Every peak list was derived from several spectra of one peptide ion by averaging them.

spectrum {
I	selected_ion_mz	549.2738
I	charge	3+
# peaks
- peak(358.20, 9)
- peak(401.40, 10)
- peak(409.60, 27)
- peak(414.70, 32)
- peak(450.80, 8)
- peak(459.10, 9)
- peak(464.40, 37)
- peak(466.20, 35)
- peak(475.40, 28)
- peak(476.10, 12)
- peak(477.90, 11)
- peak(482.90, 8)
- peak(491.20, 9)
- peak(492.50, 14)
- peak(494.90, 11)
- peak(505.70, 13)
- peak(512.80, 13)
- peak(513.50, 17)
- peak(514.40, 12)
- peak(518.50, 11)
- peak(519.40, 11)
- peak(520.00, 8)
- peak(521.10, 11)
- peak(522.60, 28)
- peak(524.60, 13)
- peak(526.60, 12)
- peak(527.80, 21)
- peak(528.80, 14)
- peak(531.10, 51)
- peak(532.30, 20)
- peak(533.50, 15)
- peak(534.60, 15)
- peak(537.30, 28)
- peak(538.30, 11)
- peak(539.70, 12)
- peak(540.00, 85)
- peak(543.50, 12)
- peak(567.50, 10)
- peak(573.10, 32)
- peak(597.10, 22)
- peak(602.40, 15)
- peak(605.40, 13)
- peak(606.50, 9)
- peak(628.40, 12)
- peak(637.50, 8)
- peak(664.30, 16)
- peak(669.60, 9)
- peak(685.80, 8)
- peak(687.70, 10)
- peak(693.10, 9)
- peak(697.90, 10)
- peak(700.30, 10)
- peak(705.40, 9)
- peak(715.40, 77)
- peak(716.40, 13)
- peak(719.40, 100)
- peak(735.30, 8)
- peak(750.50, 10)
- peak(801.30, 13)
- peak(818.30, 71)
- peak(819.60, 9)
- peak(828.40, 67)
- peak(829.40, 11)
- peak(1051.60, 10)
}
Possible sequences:
  PGNFDALIVNDDVEK	probable
Modifications: none; Molecular formula: C72H112N18O26; Species: Schizosaccharomyces pombe; Residues whose order the peaks leave open: P1-D5, D11-V13
Peaks accounted for: {"y(5)+": 605.40, "y(6)+": 719.40, "y(7)+": 818.30, "y(8)++": 466.20, "b(5)+": 531.10, "b(6)+": 602.40, "b(7)+": 715.40, "b(8)+": 828.40, "b(8)++": 414.70, "b(9)++": 464.40, "b(13)++": 685.80, "b(14)++": 750.50, "b(7)++ or y(3)-NH3+": 358.20, "parent-H2O+++": 543.50, "b(7)+ M+1": 716.40, "b(8)+ M+1": 829.40}

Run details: Material from Schizosaccharomyces pombe was analysed. Fragmentation method: CID. Low-resolution MS/MS; allow 0.5 m/z on fragment masses.